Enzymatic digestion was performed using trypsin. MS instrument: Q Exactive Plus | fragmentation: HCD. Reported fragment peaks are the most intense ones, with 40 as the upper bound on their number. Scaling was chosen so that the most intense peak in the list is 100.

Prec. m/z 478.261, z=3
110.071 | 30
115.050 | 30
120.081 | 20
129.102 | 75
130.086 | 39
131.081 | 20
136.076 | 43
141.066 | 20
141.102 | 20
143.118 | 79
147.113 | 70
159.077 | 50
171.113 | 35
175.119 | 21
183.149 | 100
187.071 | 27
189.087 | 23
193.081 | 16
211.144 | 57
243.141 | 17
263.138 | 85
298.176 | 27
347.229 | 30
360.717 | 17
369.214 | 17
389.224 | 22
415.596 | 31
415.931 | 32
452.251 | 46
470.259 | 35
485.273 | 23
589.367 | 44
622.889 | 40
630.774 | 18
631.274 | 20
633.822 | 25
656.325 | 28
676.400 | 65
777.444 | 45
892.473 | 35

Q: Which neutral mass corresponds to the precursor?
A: Mass (neutral) 1431.761 Da, computed as (m/z − 1.00728) × 3.

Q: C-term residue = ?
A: K = lysine.

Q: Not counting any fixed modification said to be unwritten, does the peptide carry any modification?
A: Yes, this peptide carries a diglycine remnant of ubiquitin on K10.

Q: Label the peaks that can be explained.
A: 147.113: y1, 347.229: y3, 589.367: y4, 676.400: y5, 777.444: y6, 389.224: y6^2+, 892.473: y7, 211.144: b2, 298.176: b3, 369.214: b4, 470.259: b5, 656.325: b7, 129.102: y1-18, 130.086: y1-17, 452.251: b5-18, 183.149: a2, 131.081: int(SA-28), 141.066: int(SA-18), 159.077: int(SA), 187.071: int(AD), 189.087: int(TS)

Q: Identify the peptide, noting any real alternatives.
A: PLSATADTSK[+114.0429]TVK (confident)